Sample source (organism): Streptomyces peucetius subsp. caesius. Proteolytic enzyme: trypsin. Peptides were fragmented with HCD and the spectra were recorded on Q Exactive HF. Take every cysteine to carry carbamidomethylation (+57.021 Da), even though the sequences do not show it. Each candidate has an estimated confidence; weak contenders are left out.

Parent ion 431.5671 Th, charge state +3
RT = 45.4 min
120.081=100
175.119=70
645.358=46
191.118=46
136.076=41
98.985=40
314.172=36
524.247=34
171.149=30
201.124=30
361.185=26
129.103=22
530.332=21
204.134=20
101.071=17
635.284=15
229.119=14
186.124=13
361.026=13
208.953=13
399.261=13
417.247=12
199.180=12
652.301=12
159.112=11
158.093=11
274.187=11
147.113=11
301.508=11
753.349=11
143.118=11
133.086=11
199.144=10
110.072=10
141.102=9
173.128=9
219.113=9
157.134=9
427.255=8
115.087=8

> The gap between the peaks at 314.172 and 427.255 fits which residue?
Spacing 113.083 -> leucine or isoleucine (L/I), residue mass 113.084.

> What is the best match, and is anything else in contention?
VVDILTQYGER
Estimated probability: 0.99
Close rivals: none in contention

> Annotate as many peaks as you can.
175.119  y1
136.076  immonium Y
314.172  b3
524.247  y4
171.149  a2
361.185  y3
101.071  immonium Q
635.284  y5-17
399.261  a4
652.301  y5
158.093  y1-17
753.349  y6
199.144  b2
427.255  b4

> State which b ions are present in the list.
b2, b3 and b4.

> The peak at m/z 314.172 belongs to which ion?
m/z 314.172 is labelled b3, which refers to the first 3 residues (VVD), charge 1+.